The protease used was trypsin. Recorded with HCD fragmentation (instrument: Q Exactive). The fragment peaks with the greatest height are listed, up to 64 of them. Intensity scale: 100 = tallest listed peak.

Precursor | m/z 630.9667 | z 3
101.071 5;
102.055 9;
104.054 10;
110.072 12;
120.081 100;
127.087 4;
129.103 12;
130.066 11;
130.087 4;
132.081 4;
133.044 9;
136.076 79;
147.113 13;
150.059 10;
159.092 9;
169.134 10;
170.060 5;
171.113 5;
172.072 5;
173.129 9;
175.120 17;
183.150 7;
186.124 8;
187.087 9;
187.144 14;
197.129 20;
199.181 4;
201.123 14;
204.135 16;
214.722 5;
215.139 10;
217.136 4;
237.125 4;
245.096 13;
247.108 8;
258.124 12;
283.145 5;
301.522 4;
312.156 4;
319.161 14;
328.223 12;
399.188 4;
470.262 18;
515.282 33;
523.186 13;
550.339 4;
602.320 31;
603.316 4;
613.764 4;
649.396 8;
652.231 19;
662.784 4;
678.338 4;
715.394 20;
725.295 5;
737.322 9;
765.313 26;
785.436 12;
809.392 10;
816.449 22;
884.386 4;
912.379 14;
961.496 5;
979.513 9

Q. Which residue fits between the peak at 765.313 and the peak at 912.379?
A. Delta = 147.066; match: phenylalanine (F) (residue mass 147.068).

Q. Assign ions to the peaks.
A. 147.113 (y1 +K); 204.135 (y2 +G); 319.161 (y3 +D); 515.282 (y5 +PV); 602.320 (y6 +S); 715.394 (y7 +L); 816.449 (y8 +T); 979.513 (y9 +Y); 245.096 (b2 +PM[+15.9949]); 523.186 (b4 +YD); 652.231 (b5 +E); 765.313 (b6 +I); 912.379 (b7 +F); 129.103 (y1-H2O); 130.087 (y1-NH3); 186.124 (y2-H2O); 961.496 (y9-H2O); 737.322 (a6); 884.386 (a7); 169.134 (int PV-CO); 173.129 (int LS-CO); 187.144 (int TL-CO); 197.129 (int PV); 201.123 (int LS); 215.139 (int TL); 312.156 (int PVD); 399.188 (int SPVD); 102.055 (imm(E)); 104.054 (imm(M)); 120.081 (imm(F)); 136.076 (imm(Y))

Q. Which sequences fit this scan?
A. PM[+15.9949]YDEIFYTLSPVDGK [very strong]

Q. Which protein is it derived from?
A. EH domain-containing protein 3 (EHD3, Q9NZN3, Homo sapiens), residues 446 to 461 (other genes whose proteins hold it: 9).